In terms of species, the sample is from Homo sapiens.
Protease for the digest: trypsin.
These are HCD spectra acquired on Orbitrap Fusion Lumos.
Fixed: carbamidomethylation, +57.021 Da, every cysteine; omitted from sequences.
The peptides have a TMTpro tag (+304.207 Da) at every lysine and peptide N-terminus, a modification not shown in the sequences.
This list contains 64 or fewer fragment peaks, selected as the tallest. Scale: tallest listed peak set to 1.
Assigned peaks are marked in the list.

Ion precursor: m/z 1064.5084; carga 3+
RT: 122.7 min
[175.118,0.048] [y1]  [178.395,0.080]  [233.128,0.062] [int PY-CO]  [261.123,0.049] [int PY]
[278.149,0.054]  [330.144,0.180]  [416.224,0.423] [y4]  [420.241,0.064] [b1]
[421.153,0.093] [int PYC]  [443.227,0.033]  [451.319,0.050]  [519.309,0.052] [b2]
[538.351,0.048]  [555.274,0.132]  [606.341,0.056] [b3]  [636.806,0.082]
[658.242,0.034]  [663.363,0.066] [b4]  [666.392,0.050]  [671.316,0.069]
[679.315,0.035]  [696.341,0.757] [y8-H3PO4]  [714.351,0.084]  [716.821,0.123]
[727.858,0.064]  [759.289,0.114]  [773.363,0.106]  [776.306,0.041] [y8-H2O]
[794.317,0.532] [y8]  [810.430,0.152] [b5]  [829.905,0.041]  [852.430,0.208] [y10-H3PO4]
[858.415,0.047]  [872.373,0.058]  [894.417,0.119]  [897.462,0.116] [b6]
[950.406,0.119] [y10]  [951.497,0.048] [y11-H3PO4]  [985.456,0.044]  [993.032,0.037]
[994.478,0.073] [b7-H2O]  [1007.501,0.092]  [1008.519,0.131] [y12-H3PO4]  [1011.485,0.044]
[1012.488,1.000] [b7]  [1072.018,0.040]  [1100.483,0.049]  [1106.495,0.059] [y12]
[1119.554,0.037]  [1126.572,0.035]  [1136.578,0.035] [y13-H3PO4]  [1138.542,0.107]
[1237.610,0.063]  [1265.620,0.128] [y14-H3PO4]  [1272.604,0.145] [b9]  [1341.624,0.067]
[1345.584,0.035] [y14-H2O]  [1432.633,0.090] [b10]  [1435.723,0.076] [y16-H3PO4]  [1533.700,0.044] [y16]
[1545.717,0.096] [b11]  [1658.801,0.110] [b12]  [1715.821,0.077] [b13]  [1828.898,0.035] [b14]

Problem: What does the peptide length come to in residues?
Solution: Its length is 28 residues.

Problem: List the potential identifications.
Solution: DVSGFSDPYCLLGIEQGVGVPGGS[+79.9663]PGSR [99%]

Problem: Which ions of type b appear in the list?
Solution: b1, b2, b3, b4, b5, b6, b7, b9, b10, b11, b12, b13 and b14.

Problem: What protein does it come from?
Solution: Protein unc-13 homolog D (UNC13D, Q70J99), residues 127 to 154.